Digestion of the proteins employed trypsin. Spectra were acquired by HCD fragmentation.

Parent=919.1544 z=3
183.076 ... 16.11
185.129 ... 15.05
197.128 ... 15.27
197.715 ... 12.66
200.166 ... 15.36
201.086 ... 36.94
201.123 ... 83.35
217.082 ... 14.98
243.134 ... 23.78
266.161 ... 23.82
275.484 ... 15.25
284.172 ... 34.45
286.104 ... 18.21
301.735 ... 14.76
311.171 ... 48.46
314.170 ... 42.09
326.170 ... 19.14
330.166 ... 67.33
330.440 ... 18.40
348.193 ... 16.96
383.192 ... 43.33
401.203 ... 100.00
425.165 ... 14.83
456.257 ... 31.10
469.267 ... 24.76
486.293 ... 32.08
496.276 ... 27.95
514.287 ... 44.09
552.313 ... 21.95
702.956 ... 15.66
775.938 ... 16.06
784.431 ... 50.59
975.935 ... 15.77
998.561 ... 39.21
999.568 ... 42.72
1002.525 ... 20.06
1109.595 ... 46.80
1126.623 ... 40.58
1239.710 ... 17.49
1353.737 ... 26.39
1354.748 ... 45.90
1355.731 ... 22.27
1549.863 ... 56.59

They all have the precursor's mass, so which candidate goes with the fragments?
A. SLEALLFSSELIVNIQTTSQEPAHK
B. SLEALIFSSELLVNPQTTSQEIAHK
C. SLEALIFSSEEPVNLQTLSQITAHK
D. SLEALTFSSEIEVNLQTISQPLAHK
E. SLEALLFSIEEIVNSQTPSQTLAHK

It's C: SLEALIFSSEEPVNLQTLSQITAHK. Number of matched b and y ions: 5 for A, 5 for B, 12 for C, 5 for D and 6 for E.

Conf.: confident
Peak identities:
  183.08 int EA-18
  185.13 int AL
  197.13 int PV
  201.09 int EA
  201.12 b2
  217.08 int SE
  243.13 int LE
  266.16 y2-18
  284.17 y2
  311.17 int PVN
  314.17 int LEA
  326.17 int EPV
  330.17 b3
  348.19 int IFS
  383.19 b4-18
  401.20 b4
  456.26 y4
  486.29 a5
  496.28 b5-18
  514.29 b5
  552.31 y5-17
  784.43 y7
  998.56 y9
  999.57 y9 13C
  1109.60 y10-17
  1126.62 y10
  1239.71 y11
  1353.74 y12
  1549.86 y14